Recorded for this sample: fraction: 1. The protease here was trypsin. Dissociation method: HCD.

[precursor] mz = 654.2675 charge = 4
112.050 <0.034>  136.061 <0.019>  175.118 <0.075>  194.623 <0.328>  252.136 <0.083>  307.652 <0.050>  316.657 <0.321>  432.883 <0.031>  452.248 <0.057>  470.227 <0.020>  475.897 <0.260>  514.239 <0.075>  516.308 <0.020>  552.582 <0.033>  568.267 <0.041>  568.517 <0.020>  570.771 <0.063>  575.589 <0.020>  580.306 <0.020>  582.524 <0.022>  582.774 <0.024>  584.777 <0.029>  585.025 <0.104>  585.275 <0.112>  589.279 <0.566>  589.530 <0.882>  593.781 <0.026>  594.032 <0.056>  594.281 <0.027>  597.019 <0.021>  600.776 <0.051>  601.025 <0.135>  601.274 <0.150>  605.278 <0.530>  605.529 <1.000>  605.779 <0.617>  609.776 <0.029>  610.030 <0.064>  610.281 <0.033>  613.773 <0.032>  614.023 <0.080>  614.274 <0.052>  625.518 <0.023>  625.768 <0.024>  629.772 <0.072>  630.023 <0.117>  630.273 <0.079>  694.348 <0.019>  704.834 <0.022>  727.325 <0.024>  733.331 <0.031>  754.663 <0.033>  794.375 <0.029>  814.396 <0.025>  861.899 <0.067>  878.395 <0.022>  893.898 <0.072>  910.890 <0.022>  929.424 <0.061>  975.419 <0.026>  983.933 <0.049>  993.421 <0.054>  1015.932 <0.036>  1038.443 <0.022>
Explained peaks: y1+ at 175.12, y3++ at 194.62, y4++ at 252.14, y5-H2O++ at 307.65, y5++ at 316.66, b1+ at 452.25, b2-CH4SO+ at 516.31, y10-H3PO4++ at 570.77, b2+ at 580.31, parent-H3PO4++++ at 629.77, parent-H3PO4++++ isotope at 630.02, parent-H3PO4++++ 2nd isotope at 630.27, b3+ at 694.35, b5-H3PO4+ at 878.40, b6-H3PO4+ at 993.42
Proposed sequence: [TMTpro]-M[Oxidation]QNS[Phospho]DDERPQVS[Phospho]DEDGRR
Confidence in the match: 0.95
PTMs: a TMTpro tag on the N-terminus, oxidation on M1, phosphorylation on S4 and phosphorylation on S12
Calculated monoisotopic mass: 2613.0488 Da
Bond coverage: 7 of 17
Measured neutral mass: 2613.041 Da